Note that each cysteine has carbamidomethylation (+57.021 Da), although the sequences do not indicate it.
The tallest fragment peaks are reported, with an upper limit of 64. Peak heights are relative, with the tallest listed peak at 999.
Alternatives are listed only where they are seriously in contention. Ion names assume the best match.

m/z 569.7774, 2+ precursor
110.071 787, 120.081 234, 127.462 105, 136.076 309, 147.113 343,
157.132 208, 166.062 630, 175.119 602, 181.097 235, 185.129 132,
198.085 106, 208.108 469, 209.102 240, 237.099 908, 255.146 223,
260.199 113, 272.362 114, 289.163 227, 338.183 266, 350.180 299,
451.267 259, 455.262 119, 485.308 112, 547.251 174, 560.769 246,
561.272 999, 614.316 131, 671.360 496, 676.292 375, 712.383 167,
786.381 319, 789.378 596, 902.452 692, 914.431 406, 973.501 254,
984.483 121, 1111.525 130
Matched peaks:
  175.119 y1
  289.163 y2
  547.251 y4
  676.292 y5
  789.378 y6
  902.452 y7
  973.501 y8
  166.062 b1
  237.099 b2
  350.180 b3
  209.102 a2
  560.769 precursor-H2O++
  561.272 precursor-NH3++
  157.132 int AL-CO
  185.129 int AL
  110.071 immonium H
Interpretation: (fo)-HALLEEENR (probable, 90%)
Modifications: formylation on the N-terminus
Elemental formula: C47H75N15O18
Calculated mass: 1137.5415 Da
Explained intensity: 61%
Cleavages seen: 7 of 8
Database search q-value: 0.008
Residues the ladder does not order: none

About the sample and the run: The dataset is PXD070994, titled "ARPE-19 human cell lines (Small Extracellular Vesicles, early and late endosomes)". The biological material was derived from Homo sapiens. Proteolysis was carried out with trypsin. Spectra from Q Exactive HF.